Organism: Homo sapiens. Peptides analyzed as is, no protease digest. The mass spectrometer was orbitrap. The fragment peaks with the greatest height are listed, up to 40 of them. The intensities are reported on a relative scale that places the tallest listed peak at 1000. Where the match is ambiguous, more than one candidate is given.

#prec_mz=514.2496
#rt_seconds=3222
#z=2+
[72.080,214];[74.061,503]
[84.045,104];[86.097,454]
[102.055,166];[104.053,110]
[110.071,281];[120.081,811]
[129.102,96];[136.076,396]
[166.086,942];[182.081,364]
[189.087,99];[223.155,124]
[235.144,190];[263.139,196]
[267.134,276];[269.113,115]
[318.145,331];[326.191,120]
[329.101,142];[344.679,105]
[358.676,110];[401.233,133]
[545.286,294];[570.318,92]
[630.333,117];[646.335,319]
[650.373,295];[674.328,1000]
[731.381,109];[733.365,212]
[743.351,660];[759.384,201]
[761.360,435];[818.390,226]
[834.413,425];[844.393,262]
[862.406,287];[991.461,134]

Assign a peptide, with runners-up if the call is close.
RIMSGESTF
ID confidence: very strong

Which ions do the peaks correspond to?
74.061 immonium T; 84.045 immonium E-H2O; 86.097 immonium L/I; 102.055 immonium E; 104.053 immonium M; 120.081 immonium F; 166.086 y1; 189.087 ST internal; 267.134 y2; 401.233 b3; 545.286 b5; 646.335 a6; 674.328 b6; 733.365 a7; 743.351 b7-H2O; 761.360 b7; 834.413 a8; 844.393 b8-H2O; 862.406 b8